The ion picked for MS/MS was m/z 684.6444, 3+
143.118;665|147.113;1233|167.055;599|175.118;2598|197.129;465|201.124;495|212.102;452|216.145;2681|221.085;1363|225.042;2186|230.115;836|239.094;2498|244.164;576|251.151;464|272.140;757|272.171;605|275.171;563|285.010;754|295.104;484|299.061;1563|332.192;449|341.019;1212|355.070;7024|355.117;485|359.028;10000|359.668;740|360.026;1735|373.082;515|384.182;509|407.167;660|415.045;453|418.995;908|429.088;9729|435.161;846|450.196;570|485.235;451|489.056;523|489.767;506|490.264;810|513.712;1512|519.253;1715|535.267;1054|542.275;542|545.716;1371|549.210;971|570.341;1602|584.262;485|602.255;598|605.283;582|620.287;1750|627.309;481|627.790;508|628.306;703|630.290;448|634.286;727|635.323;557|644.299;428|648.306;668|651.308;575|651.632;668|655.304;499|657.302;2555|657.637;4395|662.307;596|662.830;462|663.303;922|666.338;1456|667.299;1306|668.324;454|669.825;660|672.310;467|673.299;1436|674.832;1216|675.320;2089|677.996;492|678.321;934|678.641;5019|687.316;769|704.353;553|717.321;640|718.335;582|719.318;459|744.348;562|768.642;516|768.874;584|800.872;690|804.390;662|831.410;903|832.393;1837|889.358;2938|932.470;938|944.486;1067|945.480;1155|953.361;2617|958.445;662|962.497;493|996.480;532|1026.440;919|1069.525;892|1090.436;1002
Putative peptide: QEGHNLGLLHGDM[+15.9949]DQSER
P(correct): 90%
Mods: oxidation on M13
Formula: C82H130N28O32S
Calculated monoisotopic mass: 2050.9127 Da
Mass error: -0.6 ppm
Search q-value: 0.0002
Taxon: Mus musculus
Measured neutral mass: 2050.911 Da
Order not fixed by the main ion series: Q1-H4, N5-L6, G7-L8, G11-M13, Q15-E17
Peak annotations: 175.118 = y1 +R | 519.253 = y4 +QSE | 634.286 = y5 +D | 953.361 = y8 +GDM[+15.9949] | 1090.436 = y9 +H | 545.716 = y9^2+ | 602.255 = y10^2+ +L | 687.316 = y12^2+ +GL | 800.872 = y14^2+ +NL | 962.497 = b9 | 717.321 = y6-CH4SO | 889.358 = y8-CH4SO | 513.712 = y9-CH4SO^2+ | 768.874 = y14-CH4SO^2+ | 435.161 = b4-NH3 | 549.210 = b5-NH3 | 718.335 = b7-H2O | 719.318 = b7-NH3 | 359.668 = b7-H2O^2+ | 831.410 = b8-H2O | 832.393 = b8-NH3 | 944.486 = b9-H2O | 945.480 = b9-NH3 | 627.309 = b12-H2O^2+ | 627.790 = b12-NH3^2+ | 230.115 = a2 | 678.641 = parent-H2O^3+

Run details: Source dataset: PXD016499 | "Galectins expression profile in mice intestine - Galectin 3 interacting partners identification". The analysed material came from Mus musculus. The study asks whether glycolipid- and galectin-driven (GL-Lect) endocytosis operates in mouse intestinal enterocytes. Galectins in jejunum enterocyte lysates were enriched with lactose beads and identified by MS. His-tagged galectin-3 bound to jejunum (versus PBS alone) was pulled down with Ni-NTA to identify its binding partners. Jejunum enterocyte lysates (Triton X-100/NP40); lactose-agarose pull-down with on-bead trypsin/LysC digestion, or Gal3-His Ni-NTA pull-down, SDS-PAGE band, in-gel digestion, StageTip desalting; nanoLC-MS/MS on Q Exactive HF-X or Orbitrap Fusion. Experimental condition: strain: C57BL/6; material: jejunum enterocytes. Enzyme: trypsin. Fragmentation by HCD.